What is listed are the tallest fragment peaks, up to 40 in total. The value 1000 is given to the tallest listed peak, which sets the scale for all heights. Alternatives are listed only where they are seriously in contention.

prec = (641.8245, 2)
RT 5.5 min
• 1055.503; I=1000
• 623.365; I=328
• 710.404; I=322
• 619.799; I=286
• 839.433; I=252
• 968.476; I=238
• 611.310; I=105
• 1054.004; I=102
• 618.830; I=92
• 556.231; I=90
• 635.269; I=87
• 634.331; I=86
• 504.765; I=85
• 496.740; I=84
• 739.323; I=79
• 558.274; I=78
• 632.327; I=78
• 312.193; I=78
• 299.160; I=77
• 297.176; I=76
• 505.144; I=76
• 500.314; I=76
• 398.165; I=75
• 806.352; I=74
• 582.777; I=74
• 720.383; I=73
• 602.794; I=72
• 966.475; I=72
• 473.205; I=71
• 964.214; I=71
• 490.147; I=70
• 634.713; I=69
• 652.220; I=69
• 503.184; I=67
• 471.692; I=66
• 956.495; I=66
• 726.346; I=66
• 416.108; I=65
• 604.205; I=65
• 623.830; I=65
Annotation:
1055.503 → y9
623.365 → y5
710.404 → y6
839.433 → y7
968.476 → y8
556.231 → b5-NH3
739.323 → b7-H2O
312.193 → PLT internal
Sequence: NISEESPLTHR (99%)
Calculated mass: 1281.6313 Da | Precursor mass error: +2.4 ppm | Explained intensity: 48% | Backbone bonds with an ion: 5 of 10 | Source protein: PAS domain-containing serine/threonine-protein kinase (Pask, Q8CEE6) | Species: Mus musculus | Residues whose order the peaks leave open: N1-I2, P7-R11

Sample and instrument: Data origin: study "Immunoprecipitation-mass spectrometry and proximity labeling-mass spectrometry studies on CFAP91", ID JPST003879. Species: Mus musculus. Recorded for this sample: method: nanoLC-MS/MS, timsTOF Pro. The enzyme used for digestion was trypsin.